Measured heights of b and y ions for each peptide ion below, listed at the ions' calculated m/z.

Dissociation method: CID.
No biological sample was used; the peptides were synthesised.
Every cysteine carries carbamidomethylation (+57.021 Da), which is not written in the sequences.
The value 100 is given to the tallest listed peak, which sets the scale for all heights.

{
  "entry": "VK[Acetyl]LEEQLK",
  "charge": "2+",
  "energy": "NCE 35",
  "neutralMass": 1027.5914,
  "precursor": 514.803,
  "mass": [260.197, 270.181, 383.265, 388.255, 441.750, 465.269, 641.350, 646.341, 759.425, 769.409, 882.493, 929.530],
  "I": [5.0, 38.0, 14.0, 5.0, 1.0, 20.0, 3.0, 25.0, 100.0, 4.0, 10.0, 4.0],
  "assignment": ["y2", "b2", "b3", "y3", "b7 2+", "y7 2+", "b5", "y5", "y6", "b6", "b7", "y7"]
}

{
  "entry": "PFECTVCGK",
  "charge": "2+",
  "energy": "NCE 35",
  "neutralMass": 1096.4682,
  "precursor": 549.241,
  "mass": [204.134, 232.120, 245.128, 362.659, 364.165, 374.171, 427.181, 463.233, 500.715, 534.202, 564.281, 635.249, 724.312, 734.318, 853.354, 894.348, 951.370, 1000.423],
  "I": [6.5, 1.1, 23.9, 1.1, 21.7, 18.5, 4.3, 14.1, 12.0, 18.5, 13.0, 4.3, 45.7, 5.4, 100.0, 6.5, 3.3, 30.4],
  "assignment": ["y2", "y4 2+", "b2", "y6 2+", "y3", "b3", "y7 2+", "y4", "y8 2+", "b4", "y5", "b5", "y6", "b6", "y7", "b7", "b8", "y8"]
}

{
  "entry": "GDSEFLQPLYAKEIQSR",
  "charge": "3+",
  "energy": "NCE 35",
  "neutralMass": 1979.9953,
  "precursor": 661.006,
  "mass": [260.088, 380.719, 389.130, 390.210, 416.238, 497.769, 503.294, 536.199, 554.311, 602.838, 632.336, 649.283, 666.867, 723.409, 739.862, 760.431, 777.341, 796.404, 796.943, 831.468, 860.433, 861.465, 874.394, 903.949, 904.981, 962.494, 987.478, 994.532, 1107.616, 1150.542],
  "I": [2.0, 2.0, 4.0, 3.0, 6.0, 8.0, 5.0, 9.0, 5.0, 56.0, 27.0, 33.0, 8.0, 83.0, 2.0, 9.0, 9.0, 2.0, 100.0, 6.0, 7.0, 19.0, 1.0, 5.0, 15.0, 1.0, 2.0, 2.0, 3.0, 2.0],
  "assignment": ["b3", "y6 2+", "b4", "y3", "y7 2+", "y8 2+", "y4", "b5", "y9 2+", "y10 2+", "y5", "b6", "y11 2+", "y12 2+", "b13 2+", "y6", "b7", "b14 2+", "y13 2+", "y7", "b15 2+", "y14 2+", "b8", "b16 2+", "y15 2+", "y16 2+", "b9", "y8", "y9", "b10"]
}

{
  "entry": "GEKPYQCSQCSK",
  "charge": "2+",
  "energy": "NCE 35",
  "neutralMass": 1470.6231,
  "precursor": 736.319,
  "mass": [234.145, 315.166, 352.174, 394.175, 412.219, 475.705, 522.234, 530.713, 539.735, 575.282, 579.239, 609.266, 619.750, 643.287, 663.266, 703.341, 707.808, 769.297, 863.372, 897.355, 950.404, 1060.419, 1078.462, 1157.471, 1238.493, 1325.525],
  "I": [2.0, 15.0, 1.0, 11.0, 1.0, 1.0, 3.0, 3.0, 2.0, 14.0, 39.0, 22.0, 2.0, 6.0, 9.0, 24.0, 2.0, 34.0, 12.0, 12.0, 8.0, 11.0, 17.0, 100.0, 14.0, 12.0],
  "assignment": ["y2", "b3", "b6 2+", "y3", "b4", "b8 2+", "y4", "y8 2+", "b9 2+", "b5", "y9 2+", "y5", "b10 2+", "y10 2+", "b11 2+", "b6", "y11 2+", "y6", "b7", "y7", "b8", "y8", "b9", "y9", "b10", "b11"]
}

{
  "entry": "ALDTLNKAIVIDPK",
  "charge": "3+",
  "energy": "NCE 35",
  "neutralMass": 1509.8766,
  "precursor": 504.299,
  "mass": [185.128, 244.166, 286.176, 300.155, 342.718, 359.193, 378.237, 401.203, 414.235, 442.284, 470.777, 472.277, 514.287, 520.311, 555.848, 571.345, 576.853, 606.372, 628.330, 634.366, 663.885, 682.893, 684.429, 720.427, 755.466, 756.425, 827.462, 940.546, 1039.615],
  "I": [9.0, 54.0, 9.0, 5.0, 9.0, 9.0, 9.0, 8.0, 11.0, 2.0, 66.0, 62.0, 22.0, 22.0, 5.0, 100.0, 8.0, 4.0, 1.0, 32.0, 51.0, 1.0, 13.0, 2.0, 9.0, 17.0, 24.0, 13.0, 3.0],
  "assignment": ["b2", "y2", "y5 2+", "b3", "y6 2+", "y3", "y7 2+", "b4", "b8 2+", "y8 2+", "b9 2+", "y4", "b5", "b10 2+", "y10 2+", "y5", "b11 2+", "y11 2+", "b6", "b12 2+", "y12 2+", "b13 2+", "y6", "y13 2+", "y7", "b7", "b8", "b9", "b10"]
}

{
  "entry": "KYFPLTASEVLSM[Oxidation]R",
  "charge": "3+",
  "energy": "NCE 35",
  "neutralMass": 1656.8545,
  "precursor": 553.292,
  "mass": [175.119, 261.639, 311.173, 322.154, 375.713, 409.186, 411.231, 419.210, 439.234, 454.747, 505.253, 519.269, 522.270, 536.287, 561.795, 568.803, 610.321, 621.339, 625.345, 649.371, 668.861, 683.855, 742.379, 750.419, 765.387, 821.456, 837.413, 908.451, 1009.498, 1037.530, 1122.582, 1136.599],
  "I": [3.0, 6.0, 13.0, 22.0, 5.0, 100.0, 9.0, 7.0, 21.0, 14.0, 9.0, 30.0, 90.0, 13.0, 3.0, 40.0, 11.0, 37.0, 84.0, 6.0, 35.0, 2.0, 7.0, 14.0, 10.0, 15.0, 6.0, 4.0, 2.0, 14.0, 5.0, 8.0],
  "assignment": ["y1", "y4 2+", "y5 2+", "y2", "b6 2+", "y3", "b7 2+", "y7 2+", "b3", "b8 2+", "y9 2+", "b9 2+", "y4", "b4", "y10 2+", "b10 2+", "y11 2+", "y5", "b11 2+", "b5", "b12 2+", "y12 2+", "b13 2+", "b6", "y13 2+", "b7", "y7", "y8", "y9", "b9", "y10", "b10"]
}

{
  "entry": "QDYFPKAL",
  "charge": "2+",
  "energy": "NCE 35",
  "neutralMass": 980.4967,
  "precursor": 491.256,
  "mass": [203.139, 244.093, 331.234, 369.713, 390.190, 407.156, 425.708, 427.226, 428.287, 554.225, 575.355, 738.419, 779.372, 850.409, 853.445],
  "I": [4.0, 5.0, 5.0, 2.0, 11.0, 7.0, 10.0, 1.0, 100.0, 5.0, 12.0, 12.0, 3.0, 2.0, 1.0],
  "assignment": ["y2", "b2", "y3", "y6 2+", "b6 2+", "b3", "b7 2+", "y7 2+", "y4", "b4", "y5", "y6", "b6", "b7", "y7"]
}